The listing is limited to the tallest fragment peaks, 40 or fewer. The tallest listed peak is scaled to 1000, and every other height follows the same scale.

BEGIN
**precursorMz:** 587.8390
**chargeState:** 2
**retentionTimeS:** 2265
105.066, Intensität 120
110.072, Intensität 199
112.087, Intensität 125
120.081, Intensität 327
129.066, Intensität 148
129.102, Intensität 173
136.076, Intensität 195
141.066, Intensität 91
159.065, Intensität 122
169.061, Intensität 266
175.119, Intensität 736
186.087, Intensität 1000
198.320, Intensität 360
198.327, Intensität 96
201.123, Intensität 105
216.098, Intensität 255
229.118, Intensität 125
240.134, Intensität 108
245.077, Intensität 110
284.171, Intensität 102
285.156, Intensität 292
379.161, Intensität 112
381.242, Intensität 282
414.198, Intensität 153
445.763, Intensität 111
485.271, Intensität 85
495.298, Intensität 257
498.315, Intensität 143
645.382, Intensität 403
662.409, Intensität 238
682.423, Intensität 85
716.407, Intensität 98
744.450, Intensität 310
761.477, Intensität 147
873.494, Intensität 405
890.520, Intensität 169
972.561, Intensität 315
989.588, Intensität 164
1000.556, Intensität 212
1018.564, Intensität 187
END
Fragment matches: immonium R-NH3 = 112.09 | immonium F = 120.08 | b2-NH3+ = 169.06 | y1+ = 175.12 | b2+ = 186.09 | int(VE-CO) = 201.12 | int(VE) = 229.12 | b3+ = 285.16 | y6++ = 381.24 | b4+ = 414.20 | y7++ = 445.76 | y8++ = 495.30 | y4-NH3+ = 498.32 | y5-NH3+ = 645.38 | y5+ = 662.41 | y6-NH3+ = 744.45 | y6+ = 761.48 | y7-NH3+ = 873.49 | y7+ = 890.52 | y8-NH3+ = 972.56 | y8+ = 989.59 | b9+ = 1000.56
Putative peptide: GQVEVFALRR
Probability: 99%
Other contenders: none found
Formula: C52H87N17O14
Monoisotopic mass: 1173.6618 Da
Precursor mass error: +1.4 ppm
Bonds covered: 5 of 9
From protein: Glutamate-rich WD repeat-containing protein 1 (GRWD1, Q9BQ67)
Position in protein: 173-182
Taxon: Homo sapiens

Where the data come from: Sample origin: Homo sapiens. The study maps arginine methylation sites across the human proteome in HEK293 cells. Methyl-arginine peptides were enriched from lysates prepared with guanidine hydrochloride or RIPA buffer in two experiments, each fractionated into 14 fractions. SILAC experiments compared knockdown of PRMT1, PRMT4 or PRMT5, or treatment with an EPZ PRMT inhibitor, against control cells at proteome and methyl-peptide level. Recorded for this sample: strain: HEK293; material: cells; fraction: 09. The proteins had been digested by trypsin. The experiment used HCD for fragmentation.